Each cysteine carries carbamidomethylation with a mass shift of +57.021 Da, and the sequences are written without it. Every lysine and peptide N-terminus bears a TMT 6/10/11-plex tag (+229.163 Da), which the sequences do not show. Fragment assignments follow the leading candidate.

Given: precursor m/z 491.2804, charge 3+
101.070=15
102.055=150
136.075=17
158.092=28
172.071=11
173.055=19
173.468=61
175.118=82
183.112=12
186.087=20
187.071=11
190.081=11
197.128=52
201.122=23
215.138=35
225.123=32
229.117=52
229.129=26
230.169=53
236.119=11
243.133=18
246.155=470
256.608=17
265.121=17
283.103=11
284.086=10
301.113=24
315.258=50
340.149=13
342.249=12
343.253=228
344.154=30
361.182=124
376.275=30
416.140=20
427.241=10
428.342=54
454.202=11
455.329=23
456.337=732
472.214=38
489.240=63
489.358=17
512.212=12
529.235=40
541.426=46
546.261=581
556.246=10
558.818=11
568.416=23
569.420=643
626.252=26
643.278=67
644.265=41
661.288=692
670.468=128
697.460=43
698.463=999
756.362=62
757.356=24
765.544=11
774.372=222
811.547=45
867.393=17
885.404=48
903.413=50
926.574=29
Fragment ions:
175.118: y1 +R
246.155: y2 +A
361.182: y3 +D
489.240: y4 +Q
546.261: y5 +G
661.288: y6 +D
774.372: y7 +L
903.413: y8 +E
343.253: b1 +L
456.337: b2 +L
569.420: b3 +L
698.463: b4 +E
811.547: b5 +L
926.574: b6 +D
158.092: y1-NH3
229.129: y2-NH3
344.154: y3-NH3
472.214: y4-NH3
236.119: y4-H2O 2+
529.235: y5-NH3
265.121: y5-NH3 2+
643.278: y6-H2O
644.265: y6-NH3
756.362: y7-H2O
885.404: y8-H2O
315.258: a1
428.342: a2
541.426: a3
670.468: a4
173.055: internal-DG
186.087: internal-GQ
187.071: internal-DA
201.122: internal-LD-CO
215.138: internal-LE-CO
225.123: internal-LE-H2O
229.117: internal-LD
243.133: internal-LE
301.113: internal-DGQ
416.140: internal-DGQD
101.070: immonium Q
102.055: immonium E
230.169: intact tag
Assignment: LLLELDGQDAR
Probability correct: 99%
Modifications: only the fixed ones
Chemical formula: C61[13C]4H111N16[15N]O21
Theoretical neutral mass: 1470.8245 Da
Precursor error: -3.5 ppm
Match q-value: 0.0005
Protein match: 37S ribosomal protein S25, mitochondrial (CTHT_0001410, G0RZ20)
Position in protein: 97-107
Observed mass: 1470.819 Da
Stretches of unproven order: none

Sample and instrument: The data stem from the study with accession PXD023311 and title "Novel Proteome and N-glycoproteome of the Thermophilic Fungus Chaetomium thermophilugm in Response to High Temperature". Material from Thermochaetoides thermophila was analysed. The enzyme used for digestion was trypsin. Instrument: Q Exactive Plus; fragmentation: HCD.